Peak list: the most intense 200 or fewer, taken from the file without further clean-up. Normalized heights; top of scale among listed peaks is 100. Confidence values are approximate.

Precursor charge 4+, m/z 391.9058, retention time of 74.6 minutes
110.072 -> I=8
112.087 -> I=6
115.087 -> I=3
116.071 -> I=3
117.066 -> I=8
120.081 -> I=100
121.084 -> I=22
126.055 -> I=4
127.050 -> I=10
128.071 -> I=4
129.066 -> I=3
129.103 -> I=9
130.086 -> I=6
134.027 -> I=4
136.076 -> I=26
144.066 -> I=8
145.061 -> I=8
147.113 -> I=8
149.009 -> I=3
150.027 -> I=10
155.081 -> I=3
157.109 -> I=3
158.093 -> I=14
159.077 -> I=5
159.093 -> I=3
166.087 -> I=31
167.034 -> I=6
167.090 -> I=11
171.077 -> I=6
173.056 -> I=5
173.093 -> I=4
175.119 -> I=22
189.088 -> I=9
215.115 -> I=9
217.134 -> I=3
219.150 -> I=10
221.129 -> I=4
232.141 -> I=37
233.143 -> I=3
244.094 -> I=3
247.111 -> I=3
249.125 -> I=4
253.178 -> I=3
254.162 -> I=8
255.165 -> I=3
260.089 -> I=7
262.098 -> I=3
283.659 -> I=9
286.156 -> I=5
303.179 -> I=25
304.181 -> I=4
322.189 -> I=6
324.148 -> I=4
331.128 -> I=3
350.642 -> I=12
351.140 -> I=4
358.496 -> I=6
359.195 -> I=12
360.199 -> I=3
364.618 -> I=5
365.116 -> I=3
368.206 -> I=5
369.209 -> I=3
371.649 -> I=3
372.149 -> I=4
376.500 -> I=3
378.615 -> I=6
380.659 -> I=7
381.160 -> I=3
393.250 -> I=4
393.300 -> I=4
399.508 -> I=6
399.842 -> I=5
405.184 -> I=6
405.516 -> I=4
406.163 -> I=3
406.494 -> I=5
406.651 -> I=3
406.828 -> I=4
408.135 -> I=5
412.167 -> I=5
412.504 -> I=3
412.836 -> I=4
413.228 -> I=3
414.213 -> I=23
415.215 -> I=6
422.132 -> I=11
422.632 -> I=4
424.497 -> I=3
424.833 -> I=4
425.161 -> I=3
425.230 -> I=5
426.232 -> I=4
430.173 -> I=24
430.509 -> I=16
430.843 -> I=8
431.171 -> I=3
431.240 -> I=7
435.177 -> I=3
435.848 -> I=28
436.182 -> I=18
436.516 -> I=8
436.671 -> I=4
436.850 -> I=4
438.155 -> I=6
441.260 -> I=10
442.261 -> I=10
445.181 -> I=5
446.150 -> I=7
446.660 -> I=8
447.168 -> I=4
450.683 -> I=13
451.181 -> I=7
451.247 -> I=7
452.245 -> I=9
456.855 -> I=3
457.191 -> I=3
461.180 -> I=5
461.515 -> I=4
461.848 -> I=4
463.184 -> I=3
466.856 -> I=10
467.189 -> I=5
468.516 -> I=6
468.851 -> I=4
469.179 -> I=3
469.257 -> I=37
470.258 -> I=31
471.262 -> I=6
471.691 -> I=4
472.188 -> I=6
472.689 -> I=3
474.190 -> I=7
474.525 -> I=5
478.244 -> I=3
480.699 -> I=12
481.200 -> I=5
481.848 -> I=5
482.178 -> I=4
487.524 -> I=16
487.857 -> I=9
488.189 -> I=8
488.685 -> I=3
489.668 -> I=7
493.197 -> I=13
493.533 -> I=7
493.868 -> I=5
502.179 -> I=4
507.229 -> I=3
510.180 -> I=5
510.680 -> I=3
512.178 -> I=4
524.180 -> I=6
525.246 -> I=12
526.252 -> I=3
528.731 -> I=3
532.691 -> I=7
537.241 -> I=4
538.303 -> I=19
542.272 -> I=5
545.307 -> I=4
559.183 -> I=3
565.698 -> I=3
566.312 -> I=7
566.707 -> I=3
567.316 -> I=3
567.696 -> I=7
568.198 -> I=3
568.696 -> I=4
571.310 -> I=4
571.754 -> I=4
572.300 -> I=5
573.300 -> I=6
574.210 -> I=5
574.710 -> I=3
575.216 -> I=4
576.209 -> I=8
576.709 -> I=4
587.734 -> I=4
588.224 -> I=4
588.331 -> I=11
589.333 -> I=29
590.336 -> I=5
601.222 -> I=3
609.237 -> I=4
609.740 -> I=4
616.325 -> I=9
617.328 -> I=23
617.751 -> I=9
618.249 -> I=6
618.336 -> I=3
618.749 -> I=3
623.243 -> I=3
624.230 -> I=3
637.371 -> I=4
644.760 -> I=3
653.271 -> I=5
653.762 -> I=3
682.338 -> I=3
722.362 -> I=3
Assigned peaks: 175.12 = y1; 232.14 = y2; 303.18 = y3; 431.24 = y4; 722.36 = y6; 445.18 = y7++; 480.70 = y8++; 537.24 = y9++; 617.75 = y10++; 653.27 = y11++; 145.06 = b2; 260.09 = b3; 331.13 = b4; 157.11 = y1-H2O; 158.09 = y1-NH3; 215.12 = y2-NH3; 286.16 = y3-NH3; 413.23 = y4-H2O; 414.21 = y4-NH3; 542.27 = y5-NH3; 436.67 = y7-NH3++; 471.69 = y8-H2O++; 472.19 = y8-NH3++; 528.73 = y9-NH3++; 609.24 = y10-NH3++; 644.76 = y11-NH3++; 127.05 = b2-H2O; 117.07 = a2; 244.09 = int. GDA; 112.09 = Imm-R-NH3; 136.08 = Imm-Y; 233.14 = y2 13C; 304.18 = y3 13C; 415.22 = y4-NH3 13C; 472.69 = y8-NH3++ 13C; 481.20 = y8++ 13C; 609.74 = y10-NH3++ 13C; 618.25 = y10++ 13C; 618.75 = y10++ 13C2
Best candidate: SGDAC[Carboxymethyl]IAEYQQAGR, carrying a calcium ion in place of two protons (+37.947 Da) at an undetermined site
Reliability: 0.90
Taxon: Escherichia coli

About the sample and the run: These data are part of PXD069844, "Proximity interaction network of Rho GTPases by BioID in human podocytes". This sample is of Homo sapiens origin. Conditions of this sample: material: immortalized podocytes, streptavidin pulldown; treatment: BioID bait Rac1; genotype: wild type. Proteins were digested with trypsin. Measured on Orbitrap Fusion.